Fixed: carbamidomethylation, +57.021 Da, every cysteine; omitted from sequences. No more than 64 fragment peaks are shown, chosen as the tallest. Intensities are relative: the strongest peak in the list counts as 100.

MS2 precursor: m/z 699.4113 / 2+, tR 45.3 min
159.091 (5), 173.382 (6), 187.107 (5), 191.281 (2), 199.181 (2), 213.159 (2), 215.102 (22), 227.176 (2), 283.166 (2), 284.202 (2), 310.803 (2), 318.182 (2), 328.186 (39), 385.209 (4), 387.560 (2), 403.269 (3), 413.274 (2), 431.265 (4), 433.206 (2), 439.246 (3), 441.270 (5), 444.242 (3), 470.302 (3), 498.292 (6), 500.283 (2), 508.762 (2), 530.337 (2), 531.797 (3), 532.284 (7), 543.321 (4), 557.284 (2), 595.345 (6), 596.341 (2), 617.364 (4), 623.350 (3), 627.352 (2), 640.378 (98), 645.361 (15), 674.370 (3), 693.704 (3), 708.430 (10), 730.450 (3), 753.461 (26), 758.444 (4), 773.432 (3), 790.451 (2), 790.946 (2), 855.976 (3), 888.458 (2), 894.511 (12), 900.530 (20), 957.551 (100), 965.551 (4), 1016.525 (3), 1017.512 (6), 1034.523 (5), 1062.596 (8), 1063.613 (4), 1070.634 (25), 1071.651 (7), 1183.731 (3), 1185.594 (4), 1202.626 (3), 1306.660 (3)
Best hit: DVLIGFLPPSALR - confident
Modifications: none
Error: +0.2 ppm
Protein: Glycine transporter domain-containing protein (FEAC_24140, A0A0D8FSE0)
Position in protein: 55-67
Organism: Ferrimicrobium acidiphilum
Neutral mass: 1396.808 Da
Residues whose order the peaks leave open: D1-V2, P9-R13
Assignments:
187.107: a2
199.181: int(LI-CO)
213.159: int(VL)
215.102: b2
227.176: int(LI)
318.182: int(IGF)
328.186: b3
413.274: a4
431.265: int(LIGF)
441.270: b4
498.292: b5
543.321: y5
617.364: a6
623.350: y6-NH3
627.352: b6-H2O
640.378: y6
645.361: b6
730.450: a7
753.461: y7
758.444: b7
900.530: y8
957.551: y9
1070.634: y10
Looks chimeric with: QALQHLVDQPAWITSFLK (3+), giving y5 595.345, y6 708.430, y7 894.511, y8 965.551, y9 1062.596

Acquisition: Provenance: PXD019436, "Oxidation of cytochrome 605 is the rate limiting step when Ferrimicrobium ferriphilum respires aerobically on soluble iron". The sample originates from Ferrimicrobium acidiphilum DSM 19497. The sample: strain: DSM 19497; material: cells. For digestion, trypsin was used. MS/MS on Orbitrap Fusion, fragmentation by HCD.